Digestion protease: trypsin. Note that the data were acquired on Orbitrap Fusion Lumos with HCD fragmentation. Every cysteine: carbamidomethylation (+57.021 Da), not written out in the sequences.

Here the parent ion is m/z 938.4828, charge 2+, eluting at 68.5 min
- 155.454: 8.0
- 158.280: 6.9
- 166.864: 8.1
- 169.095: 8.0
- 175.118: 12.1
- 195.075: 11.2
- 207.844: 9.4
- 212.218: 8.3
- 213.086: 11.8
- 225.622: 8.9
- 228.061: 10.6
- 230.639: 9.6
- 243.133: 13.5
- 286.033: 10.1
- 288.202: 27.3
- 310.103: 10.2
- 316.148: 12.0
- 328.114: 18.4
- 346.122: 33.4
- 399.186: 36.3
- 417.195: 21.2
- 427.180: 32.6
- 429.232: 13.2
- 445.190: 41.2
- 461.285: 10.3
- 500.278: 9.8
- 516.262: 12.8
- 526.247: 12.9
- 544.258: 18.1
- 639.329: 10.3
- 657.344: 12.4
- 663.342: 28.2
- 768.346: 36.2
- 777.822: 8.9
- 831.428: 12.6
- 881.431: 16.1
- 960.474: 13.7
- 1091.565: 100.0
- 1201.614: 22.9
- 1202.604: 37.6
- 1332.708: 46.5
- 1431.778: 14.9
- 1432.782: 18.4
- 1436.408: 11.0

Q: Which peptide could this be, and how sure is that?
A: ETDVVLQPLLHDSPAEL 0.99

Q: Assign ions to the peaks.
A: y10 at 1091.57; y12 at 1332.71; b4 at 445.19; y11-NH3 at 1202.60; y7 at 768.35; b3 at 346.12; b4-H2O at 427.18; int. PLLHDS at 663.34; y11-H2O at 1201.61; a4 at 417.20; b3-H2O at 328.11; y13 M+1 at 1432.78; b5 at 544.26; y8 at 881.43; y13 at 1431.78; y2-H2O at 243.13; y4 at 429.23; b5-H2O at 526.25; y5 at 516.26; b6 at 657.34; int. TDV at 316.15; b2-H2O at 213.09; int. PLLH at 461.29; b6-H2O at 639.33; int. PA at 169.10

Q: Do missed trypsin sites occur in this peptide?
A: None.

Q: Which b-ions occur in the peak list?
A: b3, b4, b5 and b6.